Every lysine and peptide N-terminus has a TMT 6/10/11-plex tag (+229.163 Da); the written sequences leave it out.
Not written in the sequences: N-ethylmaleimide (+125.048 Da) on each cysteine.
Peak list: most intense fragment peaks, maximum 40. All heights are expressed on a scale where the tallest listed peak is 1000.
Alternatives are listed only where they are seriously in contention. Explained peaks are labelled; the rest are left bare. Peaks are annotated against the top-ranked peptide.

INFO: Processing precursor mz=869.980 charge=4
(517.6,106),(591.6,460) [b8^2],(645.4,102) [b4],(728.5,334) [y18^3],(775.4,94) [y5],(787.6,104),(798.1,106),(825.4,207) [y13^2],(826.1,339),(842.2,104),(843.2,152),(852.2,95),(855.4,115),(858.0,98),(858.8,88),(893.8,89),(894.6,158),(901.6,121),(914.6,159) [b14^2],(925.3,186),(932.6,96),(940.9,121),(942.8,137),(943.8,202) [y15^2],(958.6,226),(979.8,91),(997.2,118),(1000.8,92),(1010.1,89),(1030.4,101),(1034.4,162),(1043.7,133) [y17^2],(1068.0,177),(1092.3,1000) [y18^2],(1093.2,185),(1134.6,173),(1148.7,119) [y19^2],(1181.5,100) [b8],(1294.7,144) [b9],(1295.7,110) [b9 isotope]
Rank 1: TSVQFQNFLPTVVHPGDLQTQLAVQTK and a sodium ion in place of a proton (+21.982 Da), position not fixed by the fragments (confidence 0.40)

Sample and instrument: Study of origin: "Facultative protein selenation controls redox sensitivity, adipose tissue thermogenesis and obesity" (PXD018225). Derived from Mus musculus. The study developed a mass spectrometric method to detect selenium incorporated into proteins in place of sulfur, focusing on thermogenic adipose tissue in mice. It examined facultative selenocysteine incorporation at cysteine sites such as UCP1 C253 and the effect of dietary selenium supplementation. Digestion protease: trypsin. Instrument used: LTQ Orbitrap Velos. Fragmentation used: CID. Low-resolution MS/MS; allow 0.5 m/z on fragment masses.